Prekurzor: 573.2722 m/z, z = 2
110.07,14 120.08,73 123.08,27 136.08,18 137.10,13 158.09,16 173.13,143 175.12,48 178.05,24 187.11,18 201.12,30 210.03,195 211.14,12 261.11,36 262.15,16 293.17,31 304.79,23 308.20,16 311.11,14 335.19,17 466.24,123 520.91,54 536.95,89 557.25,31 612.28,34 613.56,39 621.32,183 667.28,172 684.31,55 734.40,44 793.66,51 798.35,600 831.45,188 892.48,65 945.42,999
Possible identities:
  SLFNW[Dioxidation]GFSR - very likely, 90%
Precursor mass error: -0.3 ppm
Bond coverage: 6 of 8
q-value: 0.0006
From protein: Long-chain-fatty-acid--CoA ligase (CHLRE_13g566650v5, A0A2K3CZB0)
Protein positions: 347-355
Species: Chlamydomonas reinhardtii
Stretches of unproven order: S1-L2, G6-F7
Peak annotations: 945.42 = y_7 | 798.35 = y_6 | 667.28 = y_5-NH3 | 173.13 = a_2 | 466.24 = y_4 | 120.08 = Imm-F | 684.31 = y_5 | 175.12 = y_1 | 201.12 = b_2 | 262.15 = y_2 | 158.09 = y_1-NH3

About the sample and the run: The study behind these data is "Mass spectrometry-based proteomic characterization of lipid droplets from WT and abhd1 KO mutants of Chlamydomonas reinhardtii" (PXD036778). The sample was prepared from Chlamydomonas reinhardtii. Lipid droplets isolated by sucrose gradient flotation from French-press lysed N-starved cells, detergent and salt washed, trypsin digested, nanoLC-MS/MS on Q Exactive HF, label-free. Sample details: material: isolated lipid droplets; treatment: nitrogen starvation; genotype: abhd1-2 knockout. The peptides result from digestion with trypsin. Instrument: Q Exactive HF.